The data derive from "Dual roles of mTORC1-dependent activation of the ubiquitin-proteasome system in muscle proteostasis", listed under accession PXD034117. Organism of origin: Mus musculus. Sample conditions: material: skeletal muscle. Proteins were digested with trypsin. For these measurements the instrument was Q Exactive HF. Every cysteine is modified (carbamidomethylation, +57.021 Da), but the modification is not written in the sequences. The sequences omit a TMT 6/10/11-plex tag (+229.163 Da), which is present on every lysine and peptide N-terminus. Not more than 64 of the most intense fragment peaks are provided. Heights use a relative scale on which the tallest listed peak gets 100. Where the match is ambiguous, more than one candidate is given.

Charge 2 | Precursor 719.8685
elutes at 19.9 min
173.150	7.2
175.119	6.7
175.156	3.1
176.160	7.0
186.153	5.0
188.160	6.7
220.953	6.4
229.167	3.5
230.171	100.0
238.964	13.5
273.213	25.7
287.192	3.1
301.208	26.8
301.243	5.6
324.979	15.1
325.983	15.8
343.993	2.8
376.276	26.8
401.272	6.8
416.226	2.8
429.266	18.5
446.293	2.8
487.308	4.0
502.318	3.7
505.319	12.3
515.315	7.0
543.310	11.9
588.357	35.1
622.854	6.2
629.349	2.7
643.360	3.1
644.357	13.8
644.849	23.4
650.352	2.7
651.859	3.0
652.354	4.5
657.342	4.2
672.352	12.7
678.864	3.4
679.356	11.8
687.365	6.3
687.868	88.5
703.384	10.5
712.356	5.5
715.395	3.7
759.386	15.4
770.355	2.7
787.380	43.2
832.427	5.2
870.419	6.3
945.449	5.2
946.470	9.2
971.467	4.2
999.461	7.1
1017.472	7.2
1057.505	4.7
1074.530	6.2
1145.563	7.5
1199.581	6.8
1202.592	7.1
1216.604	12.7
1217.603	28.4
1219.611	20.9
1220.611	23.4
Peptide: AQNEDM(+15.99)EK
Confidence: 99%
Modified residues: oxidation on M6
Formula: C53[13C]8H101N13[15N]2O22S
Theoretical neutral mass: 1437.7175 Da
Error: +3.4 ppm
Bond coverage: 7 of 7
From protein: Laminin subunit alpha-2 (Lama2, Q60675)
Position in protein: 1759-1766
Species: Mus musculus
Measured neutral mass: 1437.722 Da
Matched peaks:
173.150	7.2 unassigned
175.119	6.7 unassigned
175.156	3.1 unassigned
176.160	7.0 unassigned
186.153	5.0 unassigned
188.160	6.7 unassigned
220.953	6.4 unassigned
229.167	3.5 unassigned
230.171	100.0 whole tag
238.964	13.5 unassigned
273.213	25.7 a1
287.192	3.1 unassigned
301.208	26.8 b1
301.243	5.6 unassigned
324.979	15.1 unassigned
325.983	15.8 unassigned
343.993	2.8 unassigned
376.276	26.8 y1
401.272	6.8 a2
416.226	2.8 unassigned
429.266	18.5 b2
446.293	2.8 unassigned
487.308	4.0 y2-H2O
502.318	3.7 unassigned
505.319	12.3 y2
515.315	7.0 a3
543.310	11.9 b3
588.357	35.1 y3-CH4SO
622.854	6.2 unassigned
629.349	2.7 unassigned
643.360	3.1 unassigned
644.357	13.8 a4
644.849	23.4 unassigned
650.352	2.7 unassigned
651.859	3.0 unassigned
652.354	4.5 y3
657.342	4.2 unassigned
672.352	12.7 b4
678.864	3.4 unassigned
679.356	11.8 unassigned
687.365	6.3 unassigned
687.868	88.5 precursor-CH4SO(2+)
703.384	10.5 y4-CH4SO
712.356	5.5 unassigned
715.395	3.7 unassigned
759.386	15.4 a5
770.355	2.7 b5-NH3
787.380	43.2 b5
832.427	5.2 y5-CH4SO
870.419	6.3 b6-CH4SO
945.449	5.2 unassigned
946.470	9.2 y6-CH4SO
971.467	4.2 unassigned
999.461	7.1 b7-CH4SO
1017.472	7.2 unassigned
1057.505	4.7 unassigned
1074.530	6.2 y7-CH4SO
1145.563	7.5 unassigned
1199.581	6.8 unassigned
1202.592	7.1 unassigned
1216.604	12.7 unassigned
1217.603	28.4 unassigned
1219.611	20.9 unassigned
1220.611	23.4 unassigned